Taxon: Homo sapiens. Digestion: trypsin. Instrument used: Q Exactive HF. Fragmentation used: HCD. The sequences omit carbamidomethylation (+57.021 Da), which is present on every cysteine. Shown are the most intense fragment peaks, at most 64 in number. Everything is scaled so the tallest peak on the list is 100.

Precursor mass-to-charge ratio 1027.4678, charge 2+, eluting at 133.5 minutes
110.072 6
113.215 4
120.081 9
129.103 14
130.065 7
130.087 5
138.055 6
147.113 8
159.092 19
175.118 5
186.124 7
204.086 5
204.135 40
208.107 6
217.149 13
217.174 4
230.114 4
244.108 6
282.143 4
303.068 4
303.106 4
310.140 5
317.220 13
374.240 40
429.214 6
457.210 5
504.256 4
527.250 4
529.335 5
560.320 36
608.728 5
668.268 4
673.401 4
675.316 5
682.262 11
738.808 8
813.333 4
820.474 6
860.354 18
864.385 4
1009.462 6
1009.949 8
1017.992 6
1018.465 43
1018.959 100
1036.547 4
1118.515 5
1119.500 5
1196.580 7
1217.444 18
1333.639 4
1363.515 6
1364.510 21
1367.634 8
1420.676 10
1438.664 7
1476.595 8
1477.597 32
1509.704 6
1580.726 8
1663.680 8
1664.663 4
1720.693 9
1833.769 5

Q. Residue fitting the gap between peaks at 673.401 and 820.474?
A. The step is 147.073; phenylalanine (F) has residue mass 147.068 and matches it.

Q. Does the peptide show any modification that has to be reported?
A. No.

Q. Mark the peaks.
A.
mz,ion
147.113,y1
204.135,y2
317.220,y3
374.240,y4
560.320,y5
673.401,y6
820.474,y7
1036.547,y9
1196.580,y10
1333.639,y11
1420.676,y12
864.385,y14²⁺
129.103,y1-H2O
130.087,y1-NH3
186.124,y2-H2O
208.107,b2-H2O
310.140,b3-NH3
457.210,b4-NH3
1217.444,b10-NH3
608.728,b10-H2O²⁺
1363.515,b11-H2O
1364.510,b11-NH3
682.262,b11-H2O²⁺
1476.595,b12-H2O
1477.597,b12-NH3
738.808,b12-H2O²⁺
1663.680,b13-NH3
1720.693,b14-NH3
860.354,b14-H2O²⁺
1833.769,b15-NH3
1018.465,prec-H2O²⁺
1018.959,prec-NH3²⁺
244.108,int. WG
110.072,imm. H
120.081,imm. F
159.092,imm. W

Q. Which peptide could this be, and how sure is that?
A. QPTFCSHCTDFIWGIGK (prob. 0.99)